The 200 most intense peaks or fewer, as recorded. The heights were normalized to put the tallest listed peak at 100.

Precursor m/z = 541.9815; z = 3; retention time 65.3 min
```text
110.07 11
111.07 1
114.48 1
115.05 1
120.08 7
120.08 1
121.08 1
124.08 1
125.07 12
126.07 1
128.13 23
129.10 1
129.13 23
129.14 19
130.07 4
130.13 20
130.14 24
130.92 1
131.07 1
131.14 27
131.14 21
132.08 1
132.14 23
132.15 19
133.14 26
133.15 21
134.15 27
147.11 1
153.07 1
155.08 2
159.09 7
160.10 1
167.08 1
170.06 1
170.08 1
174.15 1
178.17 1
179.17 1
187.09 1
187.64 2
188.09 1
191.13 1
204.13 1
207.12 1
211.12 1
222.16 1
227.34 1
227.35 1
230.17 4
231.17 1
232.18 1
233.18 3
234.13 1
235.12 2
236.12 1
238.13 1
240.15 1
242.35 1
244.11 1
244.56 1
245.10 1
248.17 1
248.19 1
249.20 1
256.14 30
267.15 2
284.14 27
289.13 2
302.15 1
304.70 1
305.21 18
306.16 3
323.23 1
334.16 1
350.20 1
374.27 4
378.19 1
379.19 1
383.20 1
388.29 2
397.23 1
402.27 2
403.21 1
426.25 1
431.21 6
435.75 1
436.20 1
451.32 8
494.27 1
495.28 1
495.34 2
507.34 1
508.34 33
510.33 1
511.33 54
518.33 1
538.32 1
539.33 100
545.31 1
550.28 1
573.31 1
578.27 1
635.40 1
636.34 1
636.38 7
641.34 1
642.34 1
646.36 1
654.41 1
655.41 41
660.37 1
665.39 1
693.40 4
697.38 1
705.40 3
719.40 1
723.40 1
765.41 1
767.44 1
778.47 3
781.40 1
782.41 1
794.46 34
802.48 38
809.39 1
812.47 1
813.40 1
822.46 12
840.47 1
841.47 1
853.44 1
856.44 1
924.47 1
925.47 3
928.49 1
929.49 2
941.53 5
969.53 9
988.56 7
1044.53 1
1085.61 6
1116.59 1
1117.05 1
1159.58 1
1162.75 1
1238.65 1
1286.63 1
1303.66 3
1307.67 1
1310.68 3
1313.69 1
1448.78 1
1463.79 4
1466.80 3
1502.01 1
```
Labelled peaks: y1 (451.32), y2 (508.34), y3 (655.41), y4 (802.48), y5 (988.56), y6 (1085.61), b1 (402.27), b2 (539.33), b3 (636.38), b4 (822.46), b5 (969.53), b6 (1116.59), a1 (374.27), a2 (511.33), a4 (794.46), a5 (941.53), prec++ (812.47), int HP-CO (207.12), int HP (235.12), int PW-CO (256.14), int PW (284.14), int WF-CO (306.16), int WF (334.16), int PWF (431.21), int PWFF (578.27), imm. H (110.07), imm. F (120.08), imm. W (159.09), whole tag (305.21), reporter ion (128.13), reporter ion (129.13), reporter ion (129.14), reporter ion (130.13), reporter ion (130.14), reporter ion (131.14), reporter ion (131.14), reporter ion (132.14), reporter ion (132.15), reporter ion (133.14), reporter ion (133.15), reporter ion (134.15), imm. H 13C (111.07), imm. F 13C (121.08), imm. W 13C (160.10), int HP 13C (236.12)
Possible peptides:
1. [TMTpro]-PHPWFFGK[TMTpro], 0.99
Monoisotopic mass: 1622.9219 Da
Error: +0.5 ppm
Matched intensity: 88%
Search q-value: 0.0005
Taxon: Rattus norvegicus
Precursor neutral mass: 1622.923 Da

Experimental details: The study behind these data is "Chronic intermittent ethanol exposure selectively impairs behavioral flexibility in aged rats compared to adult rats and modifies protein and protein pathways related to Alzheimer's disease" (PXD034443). Sample from Rattus norvegicus. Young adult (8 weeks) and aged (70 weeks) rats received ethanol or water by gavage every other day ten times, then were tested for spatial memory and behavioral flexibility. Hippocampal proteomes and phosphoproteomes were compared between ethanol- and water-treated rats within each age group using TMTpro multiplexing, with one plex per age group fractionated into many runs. The sample: material: hippocampus; time: aged (70 weeks old at start); tmt mix: ethanol gavage and water gavage rats; fraction: 1. Proteins were digested with trypsin. Spectrometer: Q Exactive HF.